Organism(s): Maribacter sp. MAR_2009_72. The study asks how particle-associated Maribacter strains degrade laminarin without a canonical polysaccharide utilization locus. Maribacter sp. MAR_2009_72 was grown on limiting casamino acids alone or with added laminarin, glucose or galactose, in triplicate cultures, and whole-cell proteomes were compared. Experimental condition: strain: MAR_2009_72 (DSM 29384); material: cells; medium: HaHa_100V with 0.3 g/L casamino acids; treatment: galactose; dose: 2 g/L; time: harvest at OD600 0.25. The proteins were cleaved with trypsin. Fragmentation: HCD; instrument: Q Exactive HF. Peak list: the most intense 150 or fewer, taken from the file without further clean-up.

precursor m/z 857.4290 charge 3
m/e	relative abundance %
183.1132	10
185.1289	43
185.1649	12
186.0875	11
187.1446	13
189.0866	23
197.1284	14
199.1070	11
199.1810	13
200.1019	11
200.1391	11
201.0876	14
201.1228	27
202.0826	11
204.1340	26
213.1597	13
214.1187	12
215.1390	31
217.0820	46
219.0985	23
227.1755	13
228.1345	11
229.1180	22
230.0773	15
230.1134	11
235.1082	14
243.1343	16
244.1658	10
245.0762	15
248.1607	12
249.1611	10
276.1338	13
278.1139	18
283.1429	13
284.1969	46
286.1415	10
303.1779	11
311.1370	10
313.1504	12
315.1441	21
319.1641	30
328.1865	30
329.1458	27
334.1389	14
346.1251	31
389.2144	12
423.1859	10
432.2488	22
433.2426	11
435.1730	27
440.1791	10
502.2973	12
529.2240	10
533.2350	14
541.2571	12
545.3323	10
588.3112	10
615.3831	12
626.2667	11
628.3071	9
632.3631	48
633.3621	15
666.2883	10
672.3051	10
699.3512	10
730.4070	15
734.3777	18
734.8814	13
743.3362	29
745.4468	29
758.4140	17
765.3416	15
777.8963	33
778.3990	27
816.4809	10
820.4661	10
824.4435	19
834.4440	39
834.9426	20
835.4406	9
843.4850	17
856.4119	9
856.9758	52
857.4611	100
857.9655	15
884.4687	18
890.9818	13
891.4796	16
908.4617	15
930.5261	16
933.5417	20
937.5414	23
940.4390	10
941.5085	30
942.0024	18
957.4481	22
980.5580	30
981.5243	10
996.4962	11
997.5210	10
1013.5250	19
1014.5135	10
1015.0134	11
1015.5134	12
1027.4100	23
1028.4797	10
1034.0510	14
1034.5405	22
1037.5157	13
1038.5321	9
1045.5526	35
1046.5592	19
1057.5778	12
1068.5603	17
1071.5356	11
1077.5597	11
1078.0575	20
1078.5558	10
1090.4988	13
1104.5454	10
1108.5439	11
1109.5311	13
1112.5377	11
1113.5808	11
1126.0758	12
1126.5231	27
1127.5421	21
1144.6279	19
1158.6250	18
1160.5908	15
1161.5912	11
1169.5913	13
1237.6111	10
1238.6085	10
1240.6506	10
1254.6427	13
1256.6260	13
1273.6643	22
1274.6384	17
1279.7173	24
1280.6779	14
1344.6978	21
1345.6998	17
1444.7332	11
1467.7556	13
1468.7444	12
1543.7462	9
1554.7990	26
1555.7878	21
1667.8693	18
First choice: TDEASGQTIISGMGELHLDIIVDR, 0.99
Mods: none
Chemical formula: C108H180N30O40S
Bond coverage: 16 of 23
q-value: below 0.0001
Marked peaks: 389.2144 [y3], 502.2973 [y4], 615.3831 [y5], 730.4070 [y6], 843.4850 [y7], 980.5580 [y8], 1279.7173 [y11], 1467.7556 [y13], 734.3777 [y13²⁺], 1554.7990 [y14], 777.8963 [y14²⁺], 1667.8693 [y15], 834.4440 [y15²⁺], 890.9818 [y16²⁺], 941.5085 [y17²⁺], 1034.0510 [y19²⁺], 1077.5597 [y20²⁺], 217.0820 [b2], 346.1251 [b3], 1068.5603 [y20-H2O²⁺], 189.0866 [a2], 328.1865 [internal IVD], 734.8814 [y13²⁺ iso1], 778.3990 [y14²⁺ iso1], 834.9426 [y15²⁺ iso1], 835.4406 [y15²⁺ iso2], 891.4796 [y16²⁺ iso1], 942.0024 [y17²⁺ iso1], 1078.0575 [y20²⁺ iso1], 1078.5558 [y20²⁺ iso2]